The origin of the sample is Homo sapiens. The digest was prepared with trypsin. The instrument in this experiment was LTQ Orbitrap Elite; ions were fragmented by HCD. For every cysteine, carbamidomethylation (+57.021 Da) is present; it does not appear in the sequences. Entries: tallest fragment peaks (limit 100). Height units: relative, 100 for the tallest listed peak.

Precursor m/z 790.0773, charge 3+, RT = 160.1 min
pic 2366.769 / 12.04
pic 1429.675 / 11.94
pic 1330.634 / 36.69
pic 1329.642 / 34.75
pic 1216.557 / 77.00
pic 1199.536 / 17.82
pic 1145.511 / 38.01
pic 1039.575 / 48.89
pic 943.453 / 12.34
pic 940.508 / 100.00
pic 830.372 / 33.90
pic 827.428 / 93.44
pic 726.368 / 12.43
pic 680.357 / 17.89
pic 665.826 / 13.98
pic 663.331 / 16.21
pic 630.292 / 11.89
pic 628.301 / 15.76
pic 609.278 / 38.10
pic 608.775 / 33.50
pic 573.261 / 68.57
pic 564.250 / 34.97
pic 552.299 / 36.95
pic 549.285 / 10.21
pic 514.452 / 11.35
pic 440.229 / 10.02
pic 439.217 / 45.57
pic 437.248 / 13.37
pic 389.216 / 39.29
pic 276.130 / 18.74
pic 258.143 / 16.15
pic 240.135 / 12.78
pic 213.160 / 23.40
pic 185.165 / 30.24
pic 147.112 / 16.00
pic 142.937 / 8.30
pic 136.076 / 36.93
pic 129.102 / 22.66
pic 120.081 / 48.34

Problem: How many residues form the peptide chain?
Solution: 20 amino acid residues.

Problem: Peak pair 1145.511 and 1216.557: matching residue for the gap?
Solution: The gap equals 71.046 and corresponds to alanine (A), which has a residue mass of 71.037.

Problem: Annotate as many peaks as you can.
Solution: 147.112 y(1), 439.217 y(3), 552.299 y(4), 680.357 y(5), 827.428 y(6), 940.508 y(7), 1039.575 y(8), 628.301 b(5), 830.372 b(7), 943.453 b(8), 1145.511 b(10), 573.261 b(10) 2+, 1216.557 b(11), 608.775 b(11) 2+, 1329.642 b(12), 129.102 y(1)-H2O, 258.143 y(2)-H2O, 663.331 y(5)-NH3, 564.250 b(10)-H2O 2+, 1199.536 b(11)-NH3, 185.165 int LV-CO, 213.160 int LV, 389.216 int IFQ, 120.081 imm. F, 136.076 imm. Y, 609.278 b(11) 2+ 13C, 1330.634 b(12) 13C

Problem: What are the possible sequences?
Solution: VN[Deamidated]HLYSDLSDALVIFQLYEK - 90%

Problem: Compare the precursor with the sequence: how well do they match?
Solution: The m/z should be 790.0739 in theory, so the error is +4.3 ppm.